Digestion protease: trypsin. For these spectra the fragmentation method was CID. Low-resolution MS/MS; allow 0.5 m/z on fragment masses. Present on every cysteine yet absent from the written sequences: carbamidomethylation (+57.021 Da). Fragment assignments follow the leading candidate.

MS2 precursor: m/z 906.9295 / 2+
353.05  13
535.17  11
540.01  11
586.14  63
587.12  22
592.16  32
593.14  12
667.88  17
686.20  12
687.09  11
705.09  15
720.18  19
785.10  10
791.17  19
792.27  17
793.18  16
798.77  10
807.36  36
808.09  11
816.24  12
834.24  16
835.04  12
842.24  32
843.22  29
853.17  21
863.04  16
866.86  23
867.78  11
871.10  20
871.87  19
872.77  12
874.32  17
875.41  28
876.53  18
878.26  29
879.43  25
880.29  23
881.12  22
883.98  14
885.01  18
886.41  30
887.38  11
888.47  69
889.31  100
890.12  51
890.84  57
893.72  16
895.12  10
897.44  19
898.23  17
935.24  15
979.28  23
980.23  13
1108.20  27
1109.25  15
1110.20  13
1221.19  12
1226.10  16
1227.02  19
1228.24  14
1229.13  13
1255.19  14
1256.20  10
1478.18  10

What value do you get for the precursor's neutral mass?
Neutral mass: 1811.844 Da; formula: (m/z − 1.00728) × 2.

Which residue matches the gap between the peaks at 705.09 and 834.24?
The gap comes to 129.15. The residue that fits is glutamate (E), residue mass 129.04.

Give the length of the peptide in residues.
It has 17 residues.

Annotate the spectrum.
y5 at 535.17, y6 at 592.16, y7 at 720.18, y8 at 791.17, y9 at 878.26, y10 at 979.28, y16^2 at 842.24, b6 at 705.09, b7 at 834.24, b8 at 935.24, b11 at 1221.19, b5-H2O at 540.01, b7-H2O at 816.24, y6 isotope at 593.14, y10 isotope at 980.23

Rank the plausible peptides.
EVEEAFETSAQGSTSIK, 99%